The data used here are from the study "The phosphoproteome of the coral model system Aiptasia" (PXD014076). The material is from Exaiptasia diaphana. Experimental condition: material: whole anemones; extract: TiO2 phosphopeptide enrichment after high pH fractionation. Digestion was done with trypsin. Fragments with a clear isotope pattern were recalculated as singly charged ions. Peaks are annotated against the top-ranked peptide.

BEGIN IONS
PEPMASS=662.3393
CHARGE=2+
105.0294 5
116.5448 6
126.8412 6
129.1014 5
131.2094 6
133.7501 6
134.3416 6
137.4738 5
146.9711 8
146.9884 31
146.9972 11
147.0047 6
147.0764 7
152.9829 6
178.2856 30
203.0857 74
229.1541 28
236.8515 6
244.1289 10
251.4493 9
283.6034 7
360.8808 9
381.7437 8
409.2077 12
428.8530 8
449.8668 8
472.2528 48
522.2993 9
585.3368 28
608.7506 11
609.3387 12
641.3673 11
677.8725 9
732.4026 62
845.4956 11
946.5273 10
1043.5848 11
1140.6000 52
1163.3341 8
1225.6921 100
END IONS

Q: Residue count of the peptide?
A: Peptide length = 11 residues.

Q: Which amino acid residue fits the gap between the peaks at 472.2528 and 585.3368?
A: Gap of 113.0840 observed, consistent with residue mass 113.0841 for leucine or isoleucine (L/I).

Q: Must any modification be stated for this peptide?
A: Yes, this peptide carries phosphorylation on S2.

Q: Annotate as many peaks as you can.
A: 472.25 is y4, 522.30 is y9++, 585.34 is y5, 641.37 is b6-H3PO4, 732.40 is y6, 845.50 is y7, 946.53 is y8, 1043.58 is y9

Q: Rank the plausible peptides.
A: IS[Phospho]PTLFLPEAR
Confidence in the match: near certain, 99%

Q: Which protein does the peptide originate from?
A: Ankyrin repeat domain-containing protein 49 (A0A913X1E3), residues 57 to 67.